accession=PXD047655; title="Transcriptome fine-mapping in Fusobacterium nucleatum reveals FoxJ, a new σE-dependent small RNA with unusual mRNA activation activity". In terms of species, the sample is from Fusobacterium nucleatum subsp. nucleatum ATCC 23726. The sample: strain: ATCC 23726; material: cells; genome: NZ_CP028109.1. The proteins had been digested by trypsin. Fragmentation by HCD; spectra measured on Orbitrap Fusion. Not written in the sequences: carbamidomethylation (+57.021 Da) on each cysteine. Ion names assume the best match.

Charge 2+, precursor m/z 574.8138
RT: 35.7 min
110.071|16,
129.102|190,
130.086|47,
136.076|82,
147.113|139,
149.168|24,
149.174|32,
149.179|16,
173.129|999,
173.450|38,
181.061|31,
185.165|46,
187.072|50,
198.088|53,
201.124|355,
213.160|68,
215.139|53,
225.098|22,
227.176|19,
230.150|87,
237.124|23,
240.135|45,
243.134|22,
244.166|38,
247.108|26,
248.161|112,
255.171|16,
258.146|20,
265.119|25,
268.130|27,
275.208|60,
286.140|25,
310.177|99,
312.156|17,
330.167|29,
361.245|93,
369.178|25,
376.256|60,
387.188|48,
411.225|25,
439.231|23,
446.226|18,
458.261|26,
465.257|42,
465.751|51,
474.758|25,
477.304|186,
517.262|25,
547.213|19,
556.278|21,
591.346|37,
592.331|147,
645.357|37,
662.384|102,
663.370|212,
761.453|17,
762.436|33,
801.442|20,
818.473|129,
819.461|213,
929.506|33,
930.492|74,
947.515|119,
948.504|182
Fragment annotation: [(147.113, "y1 +K"), (275.208, "y2 +K"), (376.256, "y3 +T"), (477.304, "y4 +T"), (592.331, "y5 +N[+0.9840]"), (663.370, "y6 +A"), (762.436, "y7 +V"), (819.461, "y8 +G"), (948.504, "y9 +E"), (474.758, "y9^2"), (201.124, "b2 +SL"), (330.167, "b3 +E"), (387.188, "b4 +G"), (129.102, "y1-H2O"), (130.086, "y1-NH3"), (645.357, "y6-H2O"), (801.442, "y8-H2O"), (930.492, "y9-H2O"), (465.751, "y9-H2O^2"), (312.156, "b3-H2O"), (369.178, "b4-H2O"), (173.129, "a2"), (187.072, "int(EG)"), (215.139, "int(LE-CO)"), (230.150, "int(TK)"), (243.134, "int(LE)"), (268.130, "int(EGV-H2O)"), (286.140, "int(EGV)"), (446.226, "int(N[+0.9840]TTK)")]
Potential peptides: {"SLEGVAN[+0.9840]TTKK": 0.98}
Modified residues: deamidation on N7 | Chemical formula: C48H85N13O19 | Theoretical neutral mass: 1147.6085 Da | Explained intensity: 69% | Bond coverage: 9 of 10 | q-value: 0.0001 | Source protein: Alcohol dehydrogenase, iron-dependent (HMPREF0397_0443, D5RB58) | Protein's organism: Fusobacterium nucleatum | Precursor neutral mass: 1147.613 Da